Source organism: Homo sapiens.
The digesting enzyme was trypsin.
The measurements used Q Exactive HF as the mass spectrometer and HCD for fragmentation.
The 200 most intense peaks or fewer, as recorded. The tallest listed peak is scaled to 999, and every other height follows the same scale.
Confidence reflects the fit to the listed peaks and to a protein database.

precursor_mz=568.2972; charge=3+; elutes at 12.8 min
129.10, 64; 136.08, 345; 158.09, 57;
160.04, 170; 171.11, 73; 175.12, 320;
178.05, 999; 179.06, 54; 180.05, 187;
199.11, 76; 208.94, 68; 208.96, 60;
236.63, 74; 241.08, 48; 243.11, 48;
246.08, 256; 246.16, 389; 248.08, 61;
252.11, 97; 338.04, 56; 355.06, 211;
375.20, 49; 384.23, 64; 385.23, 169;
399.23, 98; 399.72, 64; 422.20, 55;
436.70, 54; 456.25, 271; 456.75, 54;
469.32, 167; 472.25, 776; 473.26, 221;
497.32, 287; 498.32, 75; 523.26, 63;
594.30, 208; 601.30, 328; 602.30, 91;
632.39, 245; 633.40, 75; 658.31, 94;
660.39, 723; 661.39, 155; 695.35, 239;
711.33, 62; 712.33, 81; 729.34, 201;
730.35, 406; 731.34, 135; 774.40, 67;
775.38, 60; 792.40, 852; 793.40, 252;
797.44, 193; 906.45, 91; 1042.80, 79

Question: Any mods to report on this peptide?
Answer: Negative.

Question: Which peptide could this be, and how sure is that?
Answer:
#1 RVQIYHNPTANSFR | firm

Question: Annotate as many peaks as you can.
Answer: imm Y at 136.08 | y1-17 at 158.09 | PT-28 internal at 171.11 | y1 at 175.12 | PT internal at 199.11 | HN internal at 252.11 | b3 at 384.23 | b6^2+ at 399.23 | b7^2+ at 456.25 | b7^2+ isotope at 456.75 | a4 at 469.32 | b4 at 497.32 | b4 isotope at 498.32 | y4 at 523.26 | y5 at 594.30 | a5 at 632.39 | a5 isotope at 633.40 | b5 at 660.39 | b5 isotope at 661.39 | y6 at 695.35 | y7-18 at 774.40 | y7-17 at 775.38 | y7 at 792.40 | y7 isotope at 793.40 | b6 at 797.44 | y8 at 906.45